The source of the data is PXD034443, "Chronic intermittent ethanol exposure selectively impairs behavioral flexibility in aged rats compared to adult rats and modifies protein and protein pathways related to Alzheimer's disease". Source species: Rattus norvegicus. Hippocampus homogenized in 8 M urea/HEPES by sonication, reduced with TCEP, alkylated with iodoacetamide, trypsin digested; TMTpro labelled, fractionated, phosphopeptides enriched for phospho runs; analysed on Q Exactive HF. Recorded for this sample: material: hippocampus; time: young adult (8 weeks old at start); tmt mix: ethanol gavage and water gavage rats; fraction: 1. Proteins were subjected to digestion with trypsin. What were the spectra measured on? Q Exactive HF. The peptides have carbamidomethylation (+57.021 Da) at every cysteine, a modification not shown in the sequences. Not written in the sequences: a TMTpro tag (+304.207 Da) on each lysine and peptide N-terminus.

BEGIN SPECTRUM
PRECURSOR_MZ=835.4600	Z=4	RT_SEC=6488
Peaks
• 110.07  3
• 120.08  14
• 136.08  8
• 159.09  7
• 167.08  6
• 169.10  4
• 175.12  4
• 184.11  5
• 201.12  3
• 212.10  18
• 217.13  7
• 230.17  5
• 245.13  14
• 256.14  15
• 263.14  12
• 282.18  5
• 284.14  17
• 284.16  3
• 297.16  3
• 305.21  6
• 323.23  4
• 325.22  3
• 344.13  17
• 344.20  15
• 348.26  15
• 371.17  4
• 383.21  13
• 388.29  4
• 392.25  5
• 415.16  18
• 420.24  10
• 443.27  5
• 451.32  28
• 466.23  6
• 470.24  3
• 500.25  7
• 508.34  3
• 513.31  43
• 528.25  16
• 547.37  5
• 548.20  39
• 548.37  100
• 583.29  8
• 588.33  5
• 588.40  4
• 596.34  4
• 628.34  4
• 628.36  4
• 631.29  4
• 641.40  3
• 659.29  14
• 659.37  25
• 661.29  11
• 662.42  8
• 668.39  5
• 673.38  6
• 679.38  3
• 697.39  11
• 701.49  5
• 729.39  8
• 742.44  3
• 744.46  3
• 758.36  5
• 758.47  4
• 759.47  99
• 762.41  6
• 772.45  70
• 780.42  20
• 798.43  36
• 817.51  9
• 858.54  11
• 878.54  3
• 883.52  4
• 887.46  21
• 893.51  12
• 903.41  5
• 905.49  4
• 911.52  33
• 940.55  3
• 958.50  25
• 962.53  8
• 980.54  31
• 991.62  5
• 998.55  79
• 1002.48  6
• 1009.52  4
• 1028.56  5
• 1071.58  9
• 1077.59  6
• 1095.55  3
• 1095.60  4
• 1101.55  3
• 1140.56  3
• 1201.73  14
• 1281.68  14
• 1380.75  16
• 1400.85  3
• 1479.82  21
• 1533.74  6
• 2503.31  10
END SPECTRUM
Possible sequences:
1) SFGTTISPWVVPMDALMPFVVPNPK	99%
Elemental formula: C145[13C]14H246N30[15N]4O39S2
Calculated monoisotopic mass: 3337.8104 Da
Precursor error: +0.1 ppm
Backbone bonds with an ion: 16 of 24
Source protein: Fumarylacetoacetase (Fah, P25093)
Position in protein: 254-278
Species: Rattus norvegicus
Peak labels: {"Imm-F": 120.08, "Imm-W": 159.09, "internal PN-CO": 184.11, "internal IS": 201.12, "internal PN": 212.10, "internal PF-CO": 217.13, "internal PF": 245.13, "internal PW-CO": 256.14, "internal PW": 284.14, "tag ion": 305.21, "internal PMD": 344.13, "internal PFV": 344.20, "internal SPW": 371.17, "internal PWV": 383.21, "b1": 392.25, "internal PMDA": 415.16, "internal PFVV": 443.27, "y1": 451.32, "internal SPWV": 470.24, "internal PMDAL": 528.25, "y2": 548.37, "b3": 596.34, "internal PMDALM": 659.29, "y3": 662.42, "b4-H2O": 679.38, "b4": 697.39, "y4-NH3": 742.44, "y4": 759.47, "b5-H2O": 780.42, "b5": 798.43, "y5": 858.54, "a6": 883.52, "b6-H2O": 893.51, "b6": 911.52, "b7-H2O": 980.54, "b7": 998.55, "b8-H2O": 1077.59, "b8": 1095.60, "y8": 1201.73, "b9": 1281.68, "b10": 1380.75, "b11": 1479.82}